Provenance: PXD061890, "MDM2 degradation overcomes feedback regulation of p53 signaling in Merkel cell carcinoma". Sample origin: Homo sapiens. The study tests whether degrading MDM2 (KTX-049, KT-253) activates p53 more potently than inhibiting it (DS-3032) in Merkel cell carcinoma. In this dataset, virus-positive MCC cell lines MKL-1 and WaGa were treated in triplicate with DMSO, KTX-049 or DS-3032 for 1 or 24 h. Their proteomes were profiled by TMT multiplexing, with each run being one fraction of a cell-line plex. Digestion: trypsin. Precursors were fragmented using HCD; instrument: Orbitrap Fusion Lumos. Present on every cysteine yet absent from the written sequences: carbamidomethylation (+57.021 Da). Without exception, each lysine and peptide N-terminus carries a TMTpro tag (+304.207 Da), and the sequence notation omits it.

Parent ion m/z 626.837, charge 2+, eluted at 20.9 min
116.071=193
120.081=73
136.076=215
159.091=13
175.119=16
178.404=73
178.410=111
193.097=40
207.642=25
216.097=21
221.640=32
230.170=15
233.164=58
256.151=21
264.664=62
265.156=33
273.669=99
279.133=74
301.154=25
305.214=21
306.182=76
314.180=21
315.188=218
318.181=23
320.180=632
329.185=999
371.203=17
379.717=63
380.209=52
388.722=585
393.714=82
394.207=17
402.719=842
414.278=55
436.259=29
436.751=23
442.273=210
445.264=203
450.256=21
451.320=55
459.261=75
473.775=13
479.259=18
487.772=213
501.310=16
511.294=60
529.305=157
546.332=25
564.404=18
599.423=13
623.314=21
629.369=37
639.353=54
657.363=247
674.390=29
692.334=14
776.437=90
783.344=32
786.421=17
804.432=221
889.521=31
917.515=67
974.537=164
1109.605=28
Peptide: HSQFIGYP
Estimated confidence: low, 50%
Alternatives: HSQFLGYP (low, 50%)
Mass alone cannot separate the I and L versions.
Assignments, assuming the first: 116.071 [y1], 279.133 [y2], 442.273 [b1], 529.305 [b2], 657.363 [b3], 804.432 [b4], 402.719 [b4 2+], 917.515 [b5], 459.261 [b5 2+], 974.537 [b6], 487.772 [b6 2+], 511.294 [b2-H2O], 639.353 [b3-H2O], 786.421 [b4-H2O], 393.714 [b4-H2O 2+], 394.207 [b4-NH3 2+], 450.256 [b5-H2O 2+], 479.259 [b6-NH3 2+], 414.278 [a1], 501.310 [a2], 629.369 [a3], 776.437 [a4], 889.521 [a5], 216.097 [SQ internal], 318.181 [FIG internal], 120.081 [imm F], 136.076 [imm Y], 305.214 [whole tag]